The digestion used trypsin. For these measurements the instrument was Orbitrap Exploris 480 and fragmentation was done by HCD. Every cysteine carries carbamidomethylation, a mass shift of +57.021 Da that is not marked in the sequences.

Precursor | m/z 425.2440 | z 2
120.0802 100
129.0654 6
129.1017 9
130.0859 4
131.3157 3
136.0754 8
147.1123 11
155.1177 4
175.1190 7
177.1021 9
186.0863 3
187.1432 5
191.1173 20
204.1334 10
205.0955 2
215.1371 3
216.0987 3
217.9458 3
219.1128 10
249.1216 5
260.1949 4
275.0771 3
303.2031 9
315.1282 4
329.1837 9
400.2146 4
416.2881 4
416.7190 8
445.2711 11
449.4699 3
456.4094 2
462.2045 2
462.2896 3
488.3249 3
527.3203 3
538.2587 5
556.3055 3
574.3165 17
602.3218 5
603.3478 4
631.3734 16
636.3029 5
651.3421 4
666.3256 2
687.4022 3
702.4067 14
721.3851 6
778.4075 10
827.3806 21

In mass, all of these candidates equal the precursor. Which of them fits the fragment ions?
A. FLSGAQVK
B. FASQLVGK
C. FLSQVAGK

The answer is B. Matched b and y ions: 3 for A, 7 for B and 3 for C.

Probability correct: 99%
Annotated peaks:
120.0802: imm F
129.1017: y(1)-18
130.0859: y(1)-17
147.1123: y(1)
191.1173: a(2)
204.1334: y(2)
216.0987: SQ internal
219.1128: b(2)
303.2031: y(3)
329.1837: SQL internal
400.2146: ASQL internal
416.2881: y(4)
527.3203: y(5)-17
631.3734: y(6)
702.4067: y(7)